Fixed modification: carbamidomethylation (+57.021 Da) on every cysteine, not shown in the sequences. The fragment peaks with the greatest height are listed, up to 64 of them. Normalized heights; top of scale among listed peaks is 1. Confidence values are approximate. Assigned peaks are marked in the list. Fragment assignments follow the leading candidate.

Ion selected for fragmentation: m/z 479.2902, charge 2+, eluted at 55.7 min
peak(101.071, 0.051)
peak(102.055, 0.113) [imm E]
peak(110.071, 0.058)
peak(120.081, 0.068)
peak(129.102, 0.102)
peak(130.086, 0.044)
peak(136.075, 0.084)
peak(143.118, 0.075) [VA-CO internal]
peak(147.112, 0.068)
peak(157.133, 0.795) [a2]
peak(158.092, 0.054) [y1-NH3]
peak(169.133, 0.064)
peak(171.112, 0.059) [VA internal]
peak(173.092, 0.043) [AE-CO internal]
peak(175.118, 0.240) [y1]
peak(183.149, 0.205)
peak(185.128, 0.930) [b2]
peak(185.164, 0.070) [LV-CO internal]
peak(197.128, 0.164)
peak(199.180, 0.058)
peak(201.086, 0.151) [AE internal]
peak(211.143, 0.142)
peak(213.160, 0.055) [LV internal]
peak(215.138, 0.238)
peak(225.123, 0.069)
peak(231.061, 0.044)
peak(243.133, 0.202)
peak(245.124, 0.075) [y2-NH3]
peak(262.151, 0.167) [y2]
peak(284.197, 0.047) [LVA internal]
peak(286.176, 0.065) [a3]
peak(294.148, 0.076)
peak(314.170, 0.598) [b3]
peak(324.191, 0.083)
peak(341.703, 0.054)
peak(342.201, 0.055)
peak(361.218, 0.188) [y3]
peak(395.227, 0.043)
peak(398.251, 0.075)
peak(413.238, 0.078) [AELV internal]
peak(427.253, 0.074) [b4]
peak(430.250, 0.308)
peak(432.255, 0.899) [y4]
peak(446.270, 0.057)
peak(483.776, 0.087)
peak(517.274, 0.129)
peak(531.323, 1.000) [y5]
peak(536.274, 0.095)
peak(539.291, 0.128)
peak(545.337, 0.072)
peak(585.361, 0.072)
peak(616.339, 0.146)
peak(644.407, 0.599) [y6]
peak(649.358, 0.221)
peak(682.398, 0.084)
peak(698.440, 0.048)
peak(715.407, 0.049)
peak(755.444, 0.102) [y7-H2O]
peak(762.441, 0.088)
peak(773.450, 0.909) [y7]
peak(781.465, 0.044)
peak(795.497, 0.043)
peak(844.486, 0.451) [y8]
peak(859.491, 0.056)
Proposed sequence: LAELVAVSR
Match probability: 0.99
Elemental formula: C42H76N12O13
Calculated mass: 956.5655 Da
Intensity explained: 67%
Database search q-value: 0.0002
Likely co-fragmented peptide: ELVVGGLDR, 2+, precursor 479.27. Ions: b2 243.133, b3 342.201, y5 517.274, y6 616.339, y7 715.407

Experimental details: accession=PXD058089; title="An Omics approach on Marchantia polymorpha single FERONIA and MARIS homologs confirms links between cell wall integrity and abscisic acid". In terms of species, the sample is from Marchantia polymorpha. The sample: run type: fraction series; material: thallus with rhizoids; pooled conditions: Tak-1, Tak-2, Mpfer-1, Mpmri-1; extract: strong cation exchange fractionation; fraction: SCX fraction 6. The peptides come from proteins digested with trypsin. Spectra were recorded on Q Exactive Plus using HCD fragmentation.